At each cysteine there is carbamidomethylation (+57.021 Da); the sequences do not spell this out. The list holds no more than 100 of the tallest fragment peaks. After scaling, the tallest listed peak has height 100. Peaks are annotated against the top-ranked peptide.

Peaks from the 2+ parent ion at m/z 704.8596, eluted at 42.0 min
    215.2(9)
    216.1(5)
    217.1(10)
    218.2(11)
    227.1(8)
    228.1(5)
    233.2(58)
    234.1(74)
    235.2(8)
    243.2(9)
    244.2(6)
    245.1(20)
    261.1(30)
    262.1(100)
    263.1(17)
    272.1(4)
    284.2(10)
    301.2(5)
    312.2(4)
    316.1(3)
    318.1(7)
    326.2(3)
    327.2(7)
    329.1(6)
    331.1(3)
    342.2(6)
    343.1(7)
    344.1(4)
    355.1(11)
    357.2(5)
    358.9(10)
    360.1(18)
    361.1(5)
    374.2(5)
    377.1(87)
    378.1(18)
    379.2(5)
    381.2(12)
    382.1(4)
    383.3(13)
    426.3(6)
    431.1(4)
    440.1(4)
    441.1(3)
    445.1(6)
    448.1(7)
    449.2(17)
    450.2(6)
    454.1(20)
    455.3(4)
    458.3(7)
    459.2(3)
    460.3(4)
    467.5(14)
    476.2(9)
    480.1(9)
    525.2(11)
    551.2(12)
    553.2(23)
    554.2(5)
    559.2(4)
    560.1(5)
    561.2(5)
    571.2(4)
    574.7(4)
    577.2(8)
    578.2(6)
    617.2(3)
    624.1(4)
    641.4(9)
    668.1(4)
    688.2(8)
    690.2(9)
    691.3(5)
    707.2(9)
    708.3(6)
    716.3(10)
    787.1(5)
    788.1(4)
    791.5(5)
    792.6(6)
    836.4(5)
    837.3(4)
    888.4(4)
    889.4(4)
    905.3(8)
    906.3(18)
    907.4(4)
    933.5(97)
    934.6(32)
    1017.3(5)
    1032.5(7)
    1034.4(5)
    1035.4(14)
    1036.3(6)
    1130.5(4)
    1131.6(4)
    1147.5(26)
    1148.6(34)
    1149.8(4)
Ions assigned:
| m/z | ion |
|---|---|
| 218.2 | y2 |
| 381.2 | y3 |
| 480.1 | y4 |
| 551.2 | y5 |
| 707.2 | y7 |
| 836.4 | y8 |
| 933.5 | y9 |
| 467.5 | y9++ |
| 1032.5 | y10 |
| 1147.5 | y11 |
| 262.1 | b2 |
| 377.1 | b3 |
| 476.2 | b4 |
| 1130.5 | y11-NH3 |
| 245.1 | b2-NH3 |
| 360.1 | b3-NH3 |
| 234.1 | a2 |
| 448.1 | a4 |
| 361.1 | b3-NH3 iso1 |
| 378.1 | b3 iso1 |
| 382.1 | y3 iso1 |
| 934.6 | y9 iso1 |
| 1131.6 | y11-NH3 iso1 |
Putative IDs:
1) NFDVPEGVAVYAK | 0.99
Mods: none | Calculated monoisotopic mass: 1407.7034 Da | Matched intensity: 48% | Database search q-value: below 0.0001 | Measured neutral mass: 1407.705 Da

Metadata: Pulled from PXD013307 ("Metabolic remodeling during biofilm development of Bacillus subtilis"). The sample analysed here came from Bacillus subtilis subsp. subtilis NCIB 3610 = ATCC 6051 = DSM 10. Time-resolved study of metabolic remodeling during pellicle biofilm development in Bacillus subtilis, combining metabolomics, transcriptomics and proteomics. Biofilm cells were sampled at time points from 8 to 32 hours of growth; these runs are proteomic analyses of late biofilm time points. The sample: strain: NCIB 3610; material: pellicle biofilm cells; time: 32 h. Enzymatic digestion was performed using trypsin. Fragmentation = HCD. Expect fragment mass errors of up to 0.5 m/z.